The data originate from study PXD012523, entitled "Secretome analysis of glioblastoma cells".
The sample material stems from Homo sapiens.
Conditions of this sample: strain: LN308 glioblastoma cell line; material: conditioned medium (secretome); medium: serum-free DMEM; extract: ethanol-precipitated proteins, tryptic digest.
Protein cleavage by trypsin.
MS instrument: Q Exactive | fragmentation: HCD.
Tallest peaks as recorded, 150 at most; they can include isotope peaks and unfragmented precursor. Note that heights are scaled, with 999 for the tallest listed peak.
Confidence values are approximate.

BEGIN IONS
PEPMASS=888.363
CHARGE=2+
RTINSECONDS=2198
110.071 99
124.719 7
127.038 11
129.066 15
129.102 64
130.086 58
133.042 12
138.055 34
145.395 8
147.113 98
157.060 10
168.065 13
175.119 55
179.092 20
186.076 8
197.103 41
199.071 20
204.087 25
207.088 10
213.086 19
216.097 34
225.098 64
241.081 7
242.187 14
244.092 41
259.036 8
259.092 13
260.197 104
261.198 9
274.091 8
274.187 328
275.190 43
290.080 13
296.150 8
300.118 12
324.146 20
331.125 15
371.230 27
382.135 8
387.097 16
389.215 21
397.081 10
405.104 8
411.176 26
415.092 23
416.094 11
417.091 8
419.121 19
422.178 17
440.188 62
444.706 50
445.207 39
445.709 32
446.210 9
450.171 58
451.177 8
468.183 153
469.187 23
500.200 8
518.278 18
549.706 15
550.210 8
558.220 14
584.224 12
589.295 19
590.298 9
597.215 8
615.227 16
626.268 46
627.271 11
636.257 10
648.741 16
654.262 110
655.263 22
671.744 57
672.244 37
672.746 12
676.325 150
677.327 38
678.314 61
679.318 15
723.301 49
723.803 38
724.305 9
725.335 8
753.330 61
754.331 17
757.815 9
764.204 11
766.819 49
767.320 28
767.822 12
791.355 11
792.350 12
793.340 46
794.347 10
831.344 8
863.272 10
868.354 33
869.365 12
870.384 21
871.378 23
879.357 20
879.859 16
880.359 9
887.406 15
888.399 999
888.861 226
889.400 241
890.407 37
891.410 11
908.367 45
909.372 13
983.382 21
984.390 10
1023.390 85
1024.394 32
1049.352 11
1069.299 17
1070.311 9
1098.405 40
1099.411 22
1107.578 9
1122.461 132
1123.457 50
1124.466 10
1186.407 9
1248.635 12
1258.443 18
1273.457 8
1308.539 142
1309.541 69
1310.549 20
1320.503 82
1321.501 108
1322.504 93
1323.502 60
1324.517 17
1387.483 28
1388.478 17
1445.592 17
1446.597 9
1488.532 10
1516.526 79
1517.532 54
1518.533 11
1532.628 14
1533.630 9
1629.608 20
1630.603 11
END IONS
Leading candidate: (+57.02)-GESHWVDDDC(+57.02)EEIK
Probability: 80%
Annotation: immonium H (110.071), y1-H2O (129.102), y1-NH3 (130.086), immonium C(cam) (133.042), y1 (147.113), int. SH-CO (197.103), int. SH-H2O (207.088), a2 (216.097), int. SH (225.098), int. EE-H2O (241.081), y2-H2O (242.187), b2 (244.092), int. EE (259.092), y2 (260.197), y2 13C (261.198), int. C(+57.02)E (290.080), int. HW-CO (296.150), int. HW (324.146), b3 (331.125), y3-H2O (371.230), int. DC(+57.02)E-H2O (387.097), int. DC(+57.02)E (405.104), int. SHW (411.176), int. C(+57.02)EE (419.121), a4 (440.188), b4-H2O (450.171), b4-H2O 13C (451.177), b4 (468.183), b4 13C (469.187), y4 (518.278), b9++ (549.706), b9++ 13C (550.210), a5 (626.268), a5 13C (627.271), b5-H2O (636.257), b5 (654.262), b5 13C (655.263), y5 (678.314), y5 13C (679.318), y11++ (723.301), y11++ 13C (723.803), y11++ 13C2 (724.305), a6 (725.335), b6 (753.330), b6 13C (754.331), y12-H2O++ (757.815), y12++ (766.819), y12++ 13C (767.320), y12++ 13C2 (767.822), y6 (793.340), y6 13C (794.347), y13++ (831.344), b7 (868.354), b7 13C (869.365), parent-H2O++ (879.357), parent-H2O++ 13C (879.859), parent-H2O++ 13C2 (880.359), y7 (908.367), y7 13C (909.372), b8 (983.382), b8 13C (984.390), y8 (1023.390), y8 13C (1024.394), b9 (1098.405), b9 13C (1099.411), y9 (1122.461), y9 13C (1123.457), y9 13C2 (1124.466), b10 (1258.443), y10 (1308.539), y10 13C (1309.541), y10 13C2 (1310.549), b11 (1387.483), b11 13C (1388.478), y11 (1445.592), y11 13C (1446.597), a12 (1488.532), b12 (1516.526), b12 13C (1517.532), b12 13C2 (1518.533), y12 (1532.628), y12 13C (1533.630), b13 (1629.608), b13 13C (1630.603)